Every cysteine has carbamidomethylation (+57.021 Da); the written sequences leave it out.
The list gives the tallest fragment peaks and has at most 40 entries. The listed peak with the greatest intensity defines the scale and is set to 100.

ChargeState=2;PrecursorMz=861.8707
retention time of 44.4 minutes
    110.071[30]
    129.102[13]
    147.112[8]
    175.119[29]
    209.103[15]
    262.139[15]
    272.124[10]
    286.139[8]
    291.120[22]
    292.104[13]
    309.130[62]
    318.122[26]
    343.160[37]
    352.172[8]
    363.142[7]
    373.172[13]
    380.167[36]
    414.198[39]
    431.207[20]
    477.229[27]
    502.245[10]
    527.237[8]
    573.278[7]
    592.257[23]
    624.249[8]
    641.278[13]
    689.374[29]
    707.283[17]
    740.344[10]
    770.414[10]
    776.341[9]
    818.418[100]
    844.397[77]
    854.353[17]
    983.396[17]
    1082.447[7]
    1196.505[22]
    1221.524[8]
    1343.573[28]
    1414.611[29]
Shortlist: {"NGHAFNVEFDDSQDK": "99%"}
PTMs: none
Molecular formula: C73H103N21O28
Theoretical neutral mass: 1721.7281 Da
Precursor error: -0.8 ppm
Cleavages seen: 12 of 14
Taxon: Homo sapiens
Order taken from the database: N1-G2, S12-Q13
Interpreted peaks:
110.071 imm. H
129.102 y(1)-H2O
147.112 y(1)
209.103 internal-HA
262.139 y(2)
291.120 b(3)-H2O
292.104 b(3)-NH3
309.130 b(3)
343.160 internal-NVE
352.172 a(4)
363.142 b(4)-NH3
373.172 y(3)-NH3
380.167 b(4)
477.229 y(4)
527.237 b(5)
592.257 y(5)
624.249 b(6)-NH3
641.278 b(6)
707.283 y(6)
740.344 b(7)
776.341 y(13) 2+
854.353 y(7)
983.396 y(8)
1196.505 y(10)
1343.573 y(11)
1414.611 y(12)

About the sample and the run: Taxon: Homo sapiens. Sample conditions: clinical group: histologically normal; time: adult; material: retina; extract: basic reversed-phase peptide fractionation; method: basic reversed-phase fractionation, LTQ Orbitrap Elite; fraction: 20. Fragmentation = HCD.